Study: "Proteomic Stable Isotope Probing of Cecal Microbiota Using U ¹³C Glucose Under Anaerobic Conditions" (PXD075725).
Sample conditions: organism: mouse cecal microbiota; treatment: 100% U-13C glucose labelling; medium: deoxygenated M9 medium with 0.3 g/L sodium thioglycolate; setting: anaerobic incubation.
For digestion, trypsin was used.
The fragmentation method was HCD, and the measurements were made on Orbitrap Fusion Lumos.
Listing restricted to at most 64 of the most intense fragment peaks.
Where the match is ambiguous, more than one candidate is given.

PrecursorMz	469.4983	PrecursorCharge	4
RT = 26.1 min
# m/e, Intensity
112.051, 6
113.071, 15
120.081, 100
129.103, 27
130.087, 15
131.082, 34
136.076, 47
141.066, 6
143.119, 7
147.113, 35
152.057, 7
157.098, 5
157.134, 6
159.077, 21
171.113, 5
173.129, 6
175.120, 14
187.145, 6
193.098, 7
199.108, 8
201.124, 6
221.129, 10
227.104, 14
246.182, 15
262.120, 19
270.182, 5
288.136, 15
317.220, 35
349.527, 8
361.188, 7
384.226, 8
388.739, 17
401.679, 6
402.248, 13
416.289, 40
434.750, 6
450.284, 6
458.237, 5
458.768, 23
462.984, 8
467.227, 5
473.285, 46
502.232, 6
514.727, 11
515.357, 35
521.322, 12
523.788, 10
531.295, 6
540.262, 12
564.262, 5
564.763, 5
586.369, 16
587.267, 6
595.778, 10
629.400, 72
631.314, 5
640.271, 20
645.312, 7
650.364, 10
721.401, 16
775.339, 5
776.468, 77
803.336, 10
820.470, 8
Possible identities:
  REQKEFDEQVIAINR	high, 90%
Modified residues: none
Chemical formula: C80H131N25O27
Monoisotopic mass: 1873.9646 Da
Precursor mass error: -0.3 ppm
Share of listed intensity explained: 21%
Bond coverage: 6 of 14
Annotation:
175.12	y1 +R
402.25	y3 +IN
473.29	y4 +A
586.37	y5 +I
467.23	b7++
595.78	b9++ +EQ
645.31	b10++ +V
587.27	b9-NH3++
120.08	imm. F